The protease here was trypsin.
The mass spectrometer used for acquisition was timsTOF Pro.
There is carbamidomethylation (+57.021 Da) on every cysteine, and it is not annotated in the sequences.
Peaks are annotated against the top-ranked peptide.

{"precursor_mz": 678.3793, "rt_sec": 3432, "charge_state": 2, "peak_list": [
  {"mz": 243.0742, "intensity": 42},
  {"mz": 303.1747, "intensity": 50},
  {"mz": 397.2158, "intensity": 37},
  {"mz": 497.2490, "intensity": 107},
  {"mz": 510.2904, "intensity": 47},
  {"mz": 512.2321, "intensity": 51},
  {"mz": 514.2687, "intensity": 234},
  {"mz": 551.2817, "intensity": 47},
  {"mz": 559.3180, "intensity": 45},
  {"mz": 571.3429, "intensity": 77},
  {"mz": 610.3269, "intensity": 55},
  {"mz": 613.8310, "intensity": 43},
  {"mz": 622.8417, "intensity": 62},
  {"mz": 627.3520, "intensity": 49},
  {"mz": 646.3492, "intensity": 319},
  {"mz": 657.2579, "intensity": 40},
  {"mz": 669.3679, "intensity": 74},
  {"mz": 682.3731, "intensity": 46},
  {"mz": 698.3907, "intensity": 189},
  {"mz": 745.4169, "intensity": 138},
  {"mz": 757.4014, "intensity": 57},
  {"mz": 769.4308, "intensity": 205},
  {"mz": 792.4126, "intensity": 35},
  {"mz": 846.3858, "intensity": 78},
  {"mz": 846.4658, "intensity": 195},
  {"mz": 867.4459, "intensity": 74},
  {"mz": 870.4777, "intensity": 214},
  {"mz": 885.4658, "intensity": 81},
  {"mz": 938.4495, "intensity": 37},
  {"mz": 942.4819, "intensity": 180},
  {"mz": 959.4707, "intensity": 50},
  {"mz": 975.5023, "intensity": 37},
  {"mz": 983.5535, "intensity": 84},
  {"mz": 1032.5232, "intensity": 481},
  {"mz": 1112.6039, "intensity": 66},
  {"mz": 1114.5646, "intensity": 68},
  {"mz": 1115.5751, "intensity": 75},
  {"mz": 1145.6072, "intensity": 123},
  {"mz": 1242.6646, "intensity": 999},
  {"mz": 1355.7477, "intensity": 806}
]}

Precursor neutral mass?
By the relation M = (m/z − 1.00728) × 2, M is 1354.744 Da.

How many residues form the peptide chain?
A total of 13 residues.

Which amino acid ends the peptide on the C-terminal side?
That is arginine (R).

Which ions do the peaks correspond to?
559.32	y5
646.35	y6
745.42	y7
846.47	y8
975.50	y9
1032.52	y10
1145.61	y11
1242.66	y12
510.29	b5
669.37	p-18^2
1355.75	p

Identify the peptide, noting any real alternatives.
{"IPLGETVSAAELR": "99%"}
Likely also present: EIELTAALPNQR/2 at m/z 677.87, with y2 303.17, y4 514.27, y5 627.35, y6 698.39, y7 769.43, y8 870.48, y9 983.55, y10 1112.60